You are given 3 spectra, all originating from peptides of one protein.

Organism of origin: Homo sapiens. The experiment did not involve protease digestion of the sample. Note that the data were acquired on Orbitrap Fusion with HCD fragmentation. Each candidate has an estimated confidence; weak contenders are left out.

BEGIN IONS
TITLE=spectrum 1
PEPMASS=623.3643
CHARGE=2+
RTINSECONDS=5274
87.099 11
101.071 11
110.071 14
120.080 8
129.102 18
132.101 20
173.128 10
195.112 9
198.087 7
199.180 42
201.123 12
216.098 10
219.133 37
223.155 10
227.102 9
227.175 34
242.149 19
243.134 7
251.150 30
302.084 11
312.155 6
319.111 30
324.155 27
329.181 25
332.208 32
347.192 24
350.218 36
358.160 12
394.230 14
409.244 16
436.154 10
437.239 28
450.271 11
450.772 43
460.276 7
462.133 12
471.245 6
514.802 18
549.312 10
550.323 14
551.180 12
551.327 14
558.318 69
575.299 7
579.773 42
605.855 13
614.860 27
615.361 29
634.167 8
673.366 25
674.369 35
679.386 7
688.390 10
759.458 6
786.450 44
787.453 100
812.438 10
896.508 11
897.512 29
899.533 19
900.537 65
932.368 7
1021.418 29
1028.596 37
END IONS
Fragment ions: 132.101: y1 +L | 219.133: y2 +S | 347.192: y3 +Q | 460.276: y4 +I | 896.508: y8 | 251.150: b2 +HL | 350.218: b3 +V | 673.366: b6 +PPE | 786.450: b7 +I | 899.533: b8 +I | 450.271: b8++ | 201.123: y2-H2O | 329.181: y3-H2O | 332.208: b3-H2O | 223.155: a2 | 324.155: int(PPE) | 437.239: int(PPEI) | 550.323: int(PPEII) | 101.071: immonium Q | 110.071: immonium H
Rank 1: HLVPPEIIQSL 0.99

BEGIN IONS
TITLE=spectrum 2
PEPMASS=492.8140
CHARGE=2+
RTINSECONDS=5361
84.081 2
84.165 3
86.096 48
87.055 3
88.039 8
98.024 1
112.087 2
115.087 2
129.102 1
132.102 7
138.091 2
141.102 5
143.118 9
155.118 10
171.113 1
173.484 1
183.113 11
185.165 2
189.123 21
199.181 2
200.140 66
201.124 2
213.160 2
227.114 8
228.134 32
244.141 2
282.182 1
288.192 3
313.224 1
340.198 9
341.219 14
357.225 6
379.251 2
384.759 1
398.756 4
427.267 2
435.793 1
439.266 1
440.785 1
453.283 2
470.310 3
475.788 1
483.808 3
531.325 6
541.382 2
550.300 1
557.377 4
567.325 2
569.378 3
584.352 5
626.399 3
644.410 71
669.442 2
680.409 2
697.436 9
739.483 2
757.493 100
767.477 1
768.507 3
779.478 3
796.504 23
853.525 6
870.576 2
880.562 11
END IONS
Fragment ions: 132.102: y1 +I | 189.123: y2 +G | 288.192: y3 +V | 557.377: y5 +RL | 644.410: y6 +S | 757.493: y7 +I | 379.251: y7++ | 870.576: y8 +L | 435.793: y8++ | 228.134: b2 +NL | 341.219: b3 +I | 584.352: b5 +SR | 697.436: b6 +L | 796.504: b7 +V | 398.756: b7++ | 853.525: b8 +G | 427.267: b8++ | 171.113: y2-H2O | 626.399: y6-H2O | 739.483: y7-H2O | 567.325: b5-NH3 | 680.409: b6-NH3 | 779.478: b7-NH3 | 87.055: a1 | 200.140: a2 | 313.224: a3 | 669.442: a6 | 768.507: a7 | 483.808: p-H2O++ | 183.113: int(IS-H2O) | 185.165: int(LV-CO) | 201.124: int(IS) | 213.160: int(LV) | 244.141: int(SR) | 357.225: int(ISR) | 470.310: int(LISR) | 86.096: immonium L/I | 112.087: immonium R-NH3
Rank 1: NLISRLVGI 0.99

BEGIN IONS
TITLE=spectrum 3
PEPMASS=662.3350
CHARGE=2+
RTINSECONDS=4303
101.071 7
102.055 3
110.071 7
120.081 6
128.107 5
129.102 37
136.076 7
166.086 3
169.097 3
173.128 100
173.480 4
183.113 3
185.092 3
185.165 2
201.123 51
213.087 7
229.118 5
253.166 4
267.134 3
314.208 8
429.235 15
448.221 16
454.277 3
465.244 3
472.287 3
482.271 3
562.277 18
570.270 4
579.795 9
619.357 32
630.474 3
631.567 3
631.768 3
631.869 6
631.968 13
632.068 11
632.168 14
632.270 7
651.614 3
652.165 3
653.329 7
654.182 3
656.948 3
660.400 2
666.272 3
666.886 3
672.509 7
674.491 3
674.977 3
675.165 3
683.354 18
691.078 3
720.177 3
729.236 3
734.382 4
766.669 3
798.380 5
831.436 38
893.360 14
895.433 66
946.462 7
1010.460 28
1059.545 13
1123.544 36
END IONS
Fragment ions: 166.086: y1 +F | 267.134: y2 +T | 570.270: y4 +RM[+15.9949] | 683.354: y5 +L | 798.380: y6 +D | 895.433: y7 +P | 448.221: y7++ | 1010.460: y8 +D | 1123.544: y9 +L | 562.277: y9++ | 201.123: b2 +TV | 314.208: b3 +L | 429.235: b4 +D | 579.795: b10++ | 619.357: y5-CH4SO | 734.382: y6-CH4SO | 831.436: y7-CH4SO | 946.462: y8-CH4SO | 1059.545: y9-CH4SO | 183.113: b2-H2O | 173.128: a2 | 653.329: p-H2O++ | 185.092: int(DP-CO) | 213.087: int(DP) | 229.118: int(LD) | 482.271: int(PDLR) | 120.081: immonium F
Rank 1: TVLDPDLRM[+15.9949]TF 0.99

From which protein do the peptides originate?
Protein SDA1 homolog (SDAD1, Q9NVU7).

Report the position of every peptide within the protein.
TVLDPDLRMTF (90-100), NLISRLVGI (319-327), HLVPPEIIQSL (363-373).

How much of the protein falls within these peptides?
A total of 31 of 687 residues (5%).